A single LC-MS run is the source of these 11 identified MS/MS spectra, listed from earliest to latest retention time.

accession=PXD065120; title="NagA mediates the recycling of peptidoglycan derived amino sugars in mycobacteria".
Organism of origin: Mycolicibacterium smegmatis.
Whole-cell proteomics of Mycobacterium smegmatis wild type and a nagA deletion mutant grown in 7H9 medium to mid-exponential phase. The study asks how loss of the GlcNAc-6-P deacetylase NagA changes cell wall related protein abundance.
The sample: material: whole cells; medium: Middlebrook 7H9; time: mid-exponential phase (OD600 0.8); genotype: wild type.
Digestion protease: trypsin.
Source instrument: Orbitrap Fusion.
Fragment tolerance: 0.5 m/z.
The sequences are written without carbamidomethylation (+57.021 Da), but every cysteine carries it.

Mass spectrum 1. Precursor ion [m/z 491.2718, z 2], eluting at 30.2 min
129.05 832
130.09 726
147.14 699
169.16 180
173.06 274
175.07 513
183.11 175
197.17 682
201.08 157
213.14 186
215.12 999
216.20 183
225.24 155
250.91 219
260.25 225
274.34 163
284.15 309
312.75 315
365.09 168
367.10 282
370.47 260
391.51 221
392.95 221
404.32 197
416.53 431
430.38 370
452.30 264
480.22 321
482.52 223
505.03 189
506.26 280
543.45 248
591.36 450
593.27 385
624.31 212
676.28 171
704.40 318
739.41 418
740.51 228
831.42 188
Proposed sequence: EIDGHGLLK - almost certain, 99%
Annotated peaks:
- y1, 147.14
- y2, 260.25
- y4, 430.38
- y5(2+), 284.15
- y6, 624.31
- y6(2+), 312.75
- y7, 739.41
- y7(2+), 370.47
- y1-H2O, 129.05
- b2-H2O, 225.24
- b6-H2O, 591.36
- b7-H2O, 704.40
- a2, 215.12
- parent-H2O(2+), 482.52
- y7 iso1, 740.51

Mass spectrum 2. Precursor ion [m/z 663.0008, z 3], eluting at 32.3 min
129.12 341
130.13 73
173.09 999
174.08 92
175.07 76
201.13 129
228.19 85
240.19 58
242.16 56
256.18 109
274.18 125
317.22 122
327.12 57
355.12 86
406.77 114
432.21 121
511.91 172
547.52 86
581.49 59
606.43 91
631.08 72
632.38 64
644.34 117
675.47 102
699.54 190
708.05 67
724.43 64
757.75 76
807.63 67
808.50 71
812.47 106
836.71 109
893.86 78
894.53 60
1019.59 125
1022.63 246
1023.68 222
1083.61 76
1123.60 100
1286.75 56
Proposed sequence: SIDGTVQYTPLHKDDAAR - almost certain, 99%
Annotated peaks:
- y3, 317.22
- y4, 432.21
- y5(2+), 274.18
- y6, 675.47
- y7, 812.47
- y7(2+), 406.77
- y9, 1022.63
- y9(2+), 511.91
- y10, 1123.60
- y11, 1286.75
- y12(2+), 708.05
- y13(2+), 757.75
- y15(2+), 836.71
- y16(2+), 893.86
- b2, 201.13
- b16(3+), 581.49
- y2-H2O, 228.19
- b4-H2O, 355.12
- a2, 173.09

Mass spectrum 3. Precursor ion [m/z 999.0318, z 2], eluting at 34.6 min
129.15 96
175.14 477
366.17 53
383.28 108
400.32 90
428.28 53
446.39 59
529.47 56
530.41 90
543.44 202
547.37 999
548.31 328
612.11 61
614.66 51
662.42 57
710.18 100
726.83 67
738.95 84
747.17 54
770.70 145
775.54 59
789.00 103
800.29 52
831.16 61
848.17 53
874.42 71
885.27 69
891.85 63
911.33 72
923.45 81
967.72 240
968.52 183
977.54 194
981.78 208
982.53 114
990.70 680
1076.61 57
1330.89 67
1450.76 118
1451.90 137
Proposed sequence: LTGRDHNETVVLDFPKR - almost certain, 99%
Annotated peaks:
- y1, 175.14
- y3, 400.32
- y4, 547.37
- y6, 775.54
- y7, 874.42
- y15(2+), 891.85
- b4, 428.28
- b5, 543.44
- b8, 923.45
- b13, 1450.76
- b15(2+), 848.17
- y3-NH3, 383.28
- y4-NH3, 530.41
- y4 iso1, 548.31

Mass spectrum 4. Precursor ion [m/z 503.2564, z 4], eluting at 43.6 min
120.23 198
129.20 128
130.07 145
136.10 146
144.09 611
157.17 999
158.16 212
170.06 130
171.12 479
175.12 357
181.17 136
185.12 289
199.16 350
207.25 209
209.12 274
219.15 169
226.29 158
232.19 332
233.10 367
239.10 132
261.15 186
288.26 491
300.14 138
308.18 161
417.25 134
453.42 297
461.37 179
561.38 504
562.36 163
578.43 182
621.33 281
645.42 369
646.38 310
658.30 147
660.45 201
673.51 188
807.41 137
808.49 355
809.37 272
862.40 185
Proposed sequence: ALESFVAHTQEHVSGEIR - highly likely, 90%
Annotated peaks:
- y1, 175.12
- y2, 288.26
- y3, 417.25
- y5, 561.38
- y6, 660.45
- y10(2+), 578.43
- b2, 185.12
- b16(2+), 862.40
- y12-H2O(2+), 673.51
- a2 or y1-H2O, 157.17
- immonium F, 120.23
- y5 iso1, 562.36

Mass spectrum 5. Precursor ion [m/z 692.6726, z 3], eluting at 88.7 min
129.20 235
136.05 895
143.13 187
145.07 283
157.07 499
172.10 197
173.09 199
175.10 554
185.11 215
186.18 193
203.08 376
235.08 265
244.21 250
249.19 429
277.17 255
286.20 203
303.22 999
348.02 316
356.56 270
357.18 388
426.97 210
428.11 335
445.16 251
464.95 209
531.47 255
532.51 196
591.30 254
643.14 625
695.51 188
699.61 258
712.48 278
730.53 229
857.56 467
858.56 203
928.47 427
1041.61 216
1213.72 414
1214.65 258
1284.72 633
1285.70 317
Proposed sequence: SDGNAAYIAGDLAYYLDKR - almost certain, 99%
Annotated peaks:
- y1, 175.10
- y2, 303.22
- y4, 531.47
- y6, 857.56
- y7, 928.47
- y7(2+), 464.95
- y8, 1041.61
- y10, 1213.72
- y11, 1284.72
- y11(2+), 643.14
- y12(2+), 699.61
- b2, 203.08
- b5, 445.16
- y1-H2O, 157.07
- y2-NH3, 286.20
- b2-H2O, 185.11
- b5-NH3, 428.11
- immonium Y, 136.05
- y6 iso1, 858.56
- y10 iso1, 1214.65
- y11 iso1, 1285.70

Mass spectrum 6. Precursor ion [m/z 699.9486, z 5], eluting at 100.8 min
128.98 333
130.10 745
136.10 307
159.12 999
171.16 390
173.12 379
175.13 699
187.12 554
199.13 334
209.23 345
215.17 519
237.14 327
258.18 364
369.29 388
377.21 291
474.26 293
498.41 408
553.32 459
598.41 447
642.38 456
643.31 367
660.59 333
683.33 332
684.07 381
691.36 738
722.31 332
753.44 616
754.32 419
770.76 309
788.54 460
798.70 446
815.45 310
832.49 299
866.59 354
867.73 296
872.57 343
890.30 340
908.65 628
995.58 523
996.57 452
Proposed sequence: VSATDWLGGDTDDARPGWTLADTVELAEHIKR - highly likely, 90%
Annotated peaks:
- y1, 175.13
- y4, 553.32
- y6, 753.44
- y6(2+), 377.21
- y7, 866.59
- y8, 995.58
- y8(2+), 498.41
- y22(3+), 832.49
- y25(3+), 908.65
- b2, 187.12
- b3, 258.18
- b5, 474.26
- y21(3+) or y14(2+), 798.70
- immonium W, 159.12

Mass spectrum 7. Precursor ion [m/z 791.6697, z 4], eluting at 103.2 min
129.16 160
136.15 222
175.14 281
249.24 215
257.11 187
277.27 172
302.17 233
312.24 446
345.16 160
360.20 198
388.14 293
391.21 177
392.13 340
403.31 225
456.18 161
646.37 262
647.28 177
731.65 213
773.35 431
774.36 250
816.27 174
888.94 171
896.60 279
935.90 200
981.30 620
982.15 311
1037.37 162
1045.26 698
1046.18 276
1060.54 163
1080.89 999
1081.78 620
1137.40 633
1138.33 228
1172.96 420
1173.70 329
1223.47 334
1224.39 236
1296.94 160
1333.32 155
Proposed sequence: AGMGAIAFTALAQGLLTDRYLQKPASDIDR - highly likely, 90%
Annotated peaks:
- y1, 175.14
- y3, 403.31
- y7, 773.35
- y12(2+), 731.65
- y17(2+), 981.30
- y18(2+), 1045.26
- y19(2+), 1080.89
- y20(2+), 1137.40
- y21(2+), 1172.96
- y22(2+), 1223.47
- y23(2+), 1296.94
- b2, 129.16
- b5, 388.14
- a5 or b8(2+), 360.20
- immonium Y, 136.15
- y7 iso1, 774.36

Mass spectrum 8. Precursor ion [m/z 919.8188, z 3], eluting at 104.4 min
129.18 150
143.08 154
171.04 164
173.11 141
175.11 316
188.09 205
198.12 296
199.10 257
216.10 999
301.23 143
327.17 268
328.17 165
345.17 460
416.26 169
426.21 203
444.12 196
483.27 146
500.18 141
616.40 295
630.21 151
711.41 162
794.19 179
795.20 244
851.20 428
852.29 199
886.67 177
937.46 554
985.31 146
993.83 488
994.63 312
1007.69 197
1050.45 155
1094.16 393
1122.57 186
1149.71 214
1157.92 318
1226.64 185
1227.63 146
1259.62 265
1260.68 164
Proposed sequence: NTEVQSIITALGTGIHDEFDISKLR - almost certain, 99%
Annotated peaks:
- y1, 175.11
- y3, 416.26
- y5, 616.40
- y8, 1007.69
- y9, 1122.57
- y10, 1259.62
- y10(2+), 630.21
- y15(2+), 851.20
- y16(2+), 886.67
- y17(2+), 937.46
- y18(2+), 993.83
- y19(2+), 1050.45
- y21(2+), 1157.92
- b2, 216.10
- b3, 345.17
- b3(2+), 173.11
- b4, 444.12
- b2-H2O, 198.12
- b3-H2O, 327.17
- b4-H2O, 426.21
- b23-H2O(2+), 1226.64
- a2, 188.09
- y10 iso1, 1260.68

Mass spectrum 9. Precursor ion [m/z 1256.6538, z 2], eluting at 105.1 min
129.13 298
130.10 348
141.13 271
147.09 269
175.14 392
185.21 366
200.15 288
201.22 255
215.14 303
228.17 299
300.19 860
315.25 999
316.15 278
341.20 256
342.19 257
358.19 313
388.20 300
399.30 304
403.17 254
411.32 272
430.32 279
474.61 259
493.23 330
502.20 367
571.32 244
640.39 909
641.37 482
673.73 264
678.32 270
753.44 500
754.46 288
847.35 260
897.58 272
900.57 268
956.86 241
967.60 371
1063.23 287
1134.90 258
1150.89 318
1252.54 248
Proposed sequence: IWVTDDGLVVM(ox)ASEAGVLPLDPAK - highly likely, 90%
Annotated peaks:
- y1, 147.09
- y3, 315.25
- y4, 430.32
- y6, 640.39
- y7, 753.44
- b2, 300.19
- b3, 399.30
- b8, 900.57
- y1-H2O, 129.13
- y1-NH3, 130.10
- y2-H2O, 200.15
- y6 iso1, 641.37
- y7 iso1, 754.46

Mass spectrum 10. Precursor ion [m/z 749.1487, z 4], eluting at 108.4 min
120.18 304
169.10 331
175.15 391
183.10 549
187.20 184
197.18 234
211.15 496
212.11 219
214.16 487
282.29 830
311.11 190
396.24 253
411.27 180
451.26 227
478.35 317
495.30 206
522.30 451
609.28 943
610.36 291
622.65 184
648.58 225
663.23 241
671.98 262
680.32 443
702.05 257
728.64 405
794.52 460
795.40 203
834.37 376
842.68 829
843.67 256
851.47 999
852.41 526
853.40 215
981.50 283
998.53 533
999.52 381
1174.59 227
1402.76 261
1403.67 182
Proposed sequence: VNPLAPAELVIDHSVILDVFGNASAFER - highly likely, 90%
Annotated peaks:
- y1, 175.15
- y3, 451.26
- y4, 522.30
- y5, 609.28
- y6, 680.32
- y7, 794.52
- y8, 851.47
- y9, 998.53
- b2, 214.16
- b3, 311.11
- b5, 495.30
- y9-NH3, 981.50
- b2-NH3, 197.18
- a4, 396.24
- immonium F, 120.18
- y5 iso1, 610.36
- y7 iso1, 795.40
- y8 iso1, 852.41
- y9 iso1, 999.52

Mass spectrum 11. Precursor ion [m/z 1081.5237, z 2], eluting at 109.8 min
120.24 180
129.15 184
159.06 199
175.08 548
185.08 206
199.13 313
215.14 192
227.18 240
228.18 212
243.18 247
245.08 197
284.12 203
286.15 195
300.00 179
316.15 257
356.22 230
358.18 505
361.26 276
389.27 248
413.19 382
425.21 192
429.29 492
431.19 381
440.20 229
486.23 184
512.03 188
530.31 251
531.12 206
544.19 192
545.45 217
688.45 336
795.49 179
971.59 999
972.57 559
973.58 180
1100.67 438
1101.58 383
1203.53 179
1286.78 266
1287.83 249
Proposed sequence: QFVADEDAWEPADLSVTLR - highly likely, 90%
Annotated peaks:
- y1, 175.08
- y3, 389.27
- y6, 688.45
- y9, 971.59
- y9(2+), 486.23
- y10, 1100.67
- y11, 1286.78
- b3-NH3, 358.18
- b4-NH3, 429.29
- b5-NH3, 544.19
- immonium F, 120.24
- immonium W, 159.06
- y9 iso1, 972.57
- y10 iso1, 1101.58
- y11 iso1, 1287.83